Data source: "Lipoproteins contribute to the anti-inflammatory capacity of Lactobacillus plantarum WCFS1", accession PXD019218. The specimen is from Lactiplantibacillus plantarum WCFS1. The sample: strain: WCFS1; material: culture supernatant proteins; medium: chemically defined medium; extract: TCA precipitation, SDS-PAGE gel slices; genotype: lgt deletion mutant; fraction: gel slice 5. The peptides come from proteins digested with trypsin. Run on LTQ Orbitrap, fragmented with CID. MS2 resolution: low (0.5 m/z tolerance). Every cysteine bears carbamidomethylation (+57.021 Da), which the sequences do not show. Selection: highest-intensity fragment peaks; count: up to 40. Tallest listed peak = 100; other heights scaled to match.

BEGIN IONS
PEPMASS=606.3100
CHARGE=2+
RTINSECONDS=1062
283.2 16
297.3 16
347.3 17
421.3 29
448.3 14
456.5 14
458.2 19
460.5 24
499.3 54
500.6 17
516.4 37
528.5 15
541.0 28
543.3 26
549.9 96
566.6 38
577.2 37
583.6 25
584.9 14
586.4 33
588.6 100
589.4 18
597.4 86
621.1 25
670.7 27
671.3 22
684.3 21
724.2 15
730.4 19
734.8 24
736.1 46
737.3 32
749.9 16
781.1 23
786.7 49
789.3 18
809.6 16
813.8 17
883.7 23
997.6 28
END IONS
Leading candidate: LTNFDSMKAGK (confidence 99%)
Mods: none
Molecular formula: C52H86N14O17S
Matched intensity: 31%
Backbone bonds with an ion: 4 of 10
Protein: Prophage P1 protein 2, mitogenic factor, cell surface lipoprotein (lp_0625, F9UL89)
Residues: 101-111
Organism: Lactiplantibacillus plantarum
Residues the ladder does not order: N3-F4, S6-K11
Peak labels: 621.1: y6+ | 736.1: y7+ | 997.6: y9+ | 499.3: y9++ | 549.9: y10++ | 458.2: b4-H2O+ | 448.3: a4+ | 597.4: p-H2O++